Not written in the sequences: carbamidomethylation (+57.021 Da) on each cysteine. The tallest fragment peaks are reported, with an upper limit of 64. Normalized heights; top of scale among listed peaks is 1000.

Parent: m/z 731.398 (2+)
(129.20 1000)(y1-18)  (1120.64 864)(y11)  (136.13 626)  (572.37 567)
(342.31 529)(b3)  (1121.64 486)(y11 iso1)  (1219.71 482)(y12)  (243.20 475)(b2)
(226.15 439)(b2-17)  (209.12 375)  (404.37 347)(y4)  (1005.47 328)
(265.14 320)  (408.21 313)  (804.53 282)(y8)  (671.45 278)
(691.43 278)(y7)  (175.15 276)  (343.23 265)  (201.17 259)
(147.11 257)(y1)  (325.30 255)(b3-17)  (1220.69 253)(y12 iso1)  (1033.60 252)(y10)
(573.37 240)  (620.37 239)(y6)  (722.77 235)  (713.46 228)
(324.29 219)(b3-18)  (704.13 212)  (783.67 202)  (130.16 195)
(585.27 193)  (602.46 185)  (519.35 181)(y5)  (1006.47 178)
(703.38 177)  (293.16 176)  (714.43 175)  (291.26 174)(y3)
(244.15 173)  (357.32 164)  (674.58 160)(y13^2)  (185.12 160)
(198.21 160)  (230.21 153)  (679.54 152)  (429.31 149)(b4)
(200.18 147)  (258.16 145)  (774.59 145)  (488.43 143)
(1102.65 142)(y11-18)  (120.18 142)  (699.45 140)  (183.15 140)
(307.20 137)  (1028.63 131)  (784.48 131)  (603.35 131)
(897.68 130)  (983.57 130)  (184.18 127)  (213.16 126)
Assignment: NKVSTQLATDLGSK (confidence 99%)
Mods: none
Calculated monoisotopic mass: 1460.7835 Da
Explained intensity: 45%
Bond coverage: 11 of 13
Precursor neutral mass: 1460.781 Da
Order not fixed by the main ion series: T5-Q6, G12-S13

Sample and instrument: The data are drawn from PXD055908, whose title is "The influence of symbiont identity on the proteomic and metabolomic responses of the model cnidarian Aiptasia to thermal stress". In terms of species, the sample is from Exaiptasia diaphana. Protease used: trypsin. Data were collected with HCD fragmentation on Orbitrap Fusion Lumos. Fragment m/z values are accurate only to about 0.5.